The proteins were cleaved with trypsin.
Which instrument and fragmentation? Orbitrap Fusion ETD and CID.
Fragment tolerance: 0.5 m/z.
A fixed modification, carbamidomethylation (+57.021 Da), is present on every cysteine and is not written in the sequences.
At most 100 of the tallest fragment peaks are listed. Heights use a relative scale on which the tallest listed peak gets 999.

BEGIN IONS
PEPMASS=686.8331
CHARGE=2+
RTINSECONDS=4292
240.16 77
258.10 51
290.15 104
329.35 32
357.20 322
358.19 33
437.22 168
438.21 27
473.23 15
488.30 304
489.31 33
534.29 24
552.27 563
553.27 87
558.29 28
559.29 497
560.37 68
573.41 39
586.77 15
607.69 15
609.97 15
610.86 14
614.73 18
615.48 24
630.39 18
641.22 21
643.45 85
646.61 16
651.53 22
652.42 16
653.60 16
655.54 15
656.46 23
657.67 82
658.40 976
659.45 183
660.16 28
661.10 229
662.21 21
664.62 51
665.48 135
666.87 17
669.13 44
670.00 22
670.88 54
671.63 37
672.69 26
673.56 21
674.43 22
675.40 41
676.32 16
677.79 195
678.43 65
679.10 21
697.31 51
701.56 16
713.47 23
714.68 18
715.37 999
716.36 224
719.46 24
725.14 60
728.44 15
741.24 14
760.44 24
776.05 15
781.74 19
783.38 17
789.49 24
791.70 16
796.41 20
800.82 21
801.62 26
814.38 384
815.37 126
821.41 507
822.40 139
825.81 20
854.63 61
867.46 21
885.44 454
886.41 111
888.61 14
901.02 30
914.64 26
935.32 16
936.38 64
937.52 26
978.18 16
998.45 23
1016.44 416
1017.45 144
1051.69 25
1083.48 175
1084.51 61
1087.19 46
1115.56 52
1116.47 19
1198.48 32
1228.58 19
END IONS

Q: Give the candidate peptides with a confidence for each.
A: (+43.01)-TLVMAVYDFDR (confidence 90%)

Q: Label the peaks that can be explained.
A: b2-H2O at 240.16; b2 at 258.10; y2 at 290.15; a3 at 329.35; b3 at 357.20; y3 at 437.22; y3 iso1 at 438.21; b4 at 488.30; b4 iso1 at 489.31; y4-H2O at 534.29; y4 at 552.27; y4 iso1 at 553.27; y9++ at 558.29; b5 at 559.29; b5 iso1 at 560.37; b6 at 658.40; b6 iso1 at 659.45; precursor-H2O++ at 677.79; y5-H2O at 697.31; y5 at 715.37; y5 iso1 at 716.36; y6 at 814.38; y6 iso1 at 815.37; b7 at 821.41; b7 iso1 at 822.40; y7-H2O at 867.46; y7 at 885.44; y7 iso1 at 886.41; b8 at 936.38; b8 iso1 at 937.52; y8-H2O at 998.45; y8 at 1016.44; y8 iso1 at 1017.45; b9 at 1083.48; b9 iso1 at 1084.51; y9 at 1115.56; y9 iso1 at 1116.47; b10 at 1198.48

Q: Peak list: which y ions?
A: y2, y3, y4, y5, y6, y7, y8 and y9.